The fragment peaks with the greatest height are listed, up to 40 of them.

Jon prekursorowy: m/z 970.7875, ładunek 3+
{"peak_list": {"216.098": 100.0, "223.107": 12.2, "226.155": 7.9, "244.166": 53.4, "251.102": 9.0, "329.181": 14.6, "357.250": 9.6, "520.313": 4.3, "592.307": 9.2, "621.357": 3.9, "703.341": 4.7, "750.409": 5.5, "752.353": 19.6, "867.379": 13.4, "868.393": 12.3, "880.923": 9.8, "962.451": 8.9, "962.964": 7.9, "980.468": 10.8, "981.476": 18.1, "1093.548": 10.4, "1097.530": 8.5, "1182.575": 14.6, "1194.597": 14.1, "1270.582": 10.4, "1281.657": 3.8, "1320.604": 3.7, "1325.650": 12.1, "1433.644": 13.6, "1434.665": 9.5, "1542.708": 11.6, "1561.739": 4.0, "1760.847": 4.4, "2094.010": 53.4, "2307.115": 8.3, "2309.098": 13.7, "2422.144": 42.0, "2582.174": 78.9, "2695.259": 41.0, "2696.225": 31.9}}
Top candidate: SQIC[+57.0215]DNVGLYAQKYDEEFETYLPK
Reliability: 99%
PTMs: carbamidomethylation on C4
Monoisotopic mass: 2909.3429 Da
Precursor mass error: -0.8 ppm
Matched intensity: 65%
Bonds covered: 15 of 23
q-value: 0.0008
Fragment matches: 216.098 = b2+, 2582.174 = y21+, 244.166 = y2+, 2094.010 = y17+, 2422.144 = y20+, 2695.259 = y22+, 329.181 = b3+, 1433.644 = y11+, 1270.582 = y10+, 880.923 = y14++, 357.250 = y3+, 962.451 = y15++, 2307.115 = y19+, 226.155 = y2-H2O+, 750.409 = y6+, 1760.847 = y14+, 520.313 = y4+, 1561.739 = y12+, 621.357 = y5+

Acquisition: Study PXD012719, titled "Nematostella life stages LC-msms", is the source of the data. The sample was taken from Nematostella vectensis. Proteolysis: trypsin. Mass spectrometer: Q Exactive. Charge deconvolution was applied to those fragments whose charge was readable.